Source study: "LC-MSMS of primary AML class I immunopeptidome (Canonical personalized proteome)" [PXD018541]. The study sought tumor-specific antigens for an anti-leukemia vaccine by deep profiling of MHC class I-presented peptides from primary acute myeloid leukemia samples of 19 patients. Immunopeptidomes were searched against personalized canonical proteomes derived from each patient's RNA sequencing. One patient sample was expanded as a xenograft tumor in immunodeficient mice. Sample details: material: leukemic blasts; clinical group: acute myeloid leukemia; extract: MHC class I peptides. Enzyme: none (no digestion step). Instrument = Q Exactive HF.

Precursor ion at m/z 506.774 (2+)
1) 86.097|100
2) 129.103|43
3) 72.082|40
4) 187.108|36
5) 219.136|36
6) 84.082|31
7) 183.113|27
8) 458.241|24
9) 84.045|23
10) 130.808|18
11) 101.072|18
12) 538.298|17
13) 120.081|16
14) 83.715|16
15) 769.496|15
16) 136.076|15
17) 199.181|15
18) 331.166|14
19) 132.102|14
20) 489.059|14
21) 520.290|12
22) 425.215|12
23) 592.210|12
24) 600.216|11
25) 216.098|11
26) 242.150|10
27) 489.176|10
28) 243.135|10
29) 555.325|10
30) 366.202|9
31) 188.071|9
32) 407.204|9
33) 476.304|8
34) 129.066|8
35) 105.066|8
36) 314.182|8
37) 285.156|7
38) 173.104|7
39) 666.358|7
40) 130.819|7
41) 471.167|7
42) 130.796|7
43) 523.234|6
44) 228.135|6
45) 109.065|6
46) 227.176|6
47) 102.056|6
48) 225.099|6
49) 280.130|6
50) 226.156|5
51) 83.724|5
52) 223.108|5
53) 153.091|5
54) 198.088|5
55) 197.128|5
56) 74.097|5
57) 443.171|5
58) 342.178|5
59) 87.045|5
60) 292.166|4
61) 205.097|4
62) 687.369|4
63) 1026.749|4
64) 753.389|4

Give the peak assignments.
132.102 y1 +L | 225.099 b2 +HS | 425.215 b4 +LS | 538.298 b5 +L | 666.358 b6 +Q | 753.389 b7 +S | 242.150 y2-H2O | 243.135 y2-NH3 | 407.204 b4-H2O | 520.290 b5-H2O | 84.045 imm. Q-NH3 | 86.097 imm. L/I | 101.072 imm. Q

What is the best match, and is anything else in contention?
{"HSLSLQSQL": "very strong, 99%"}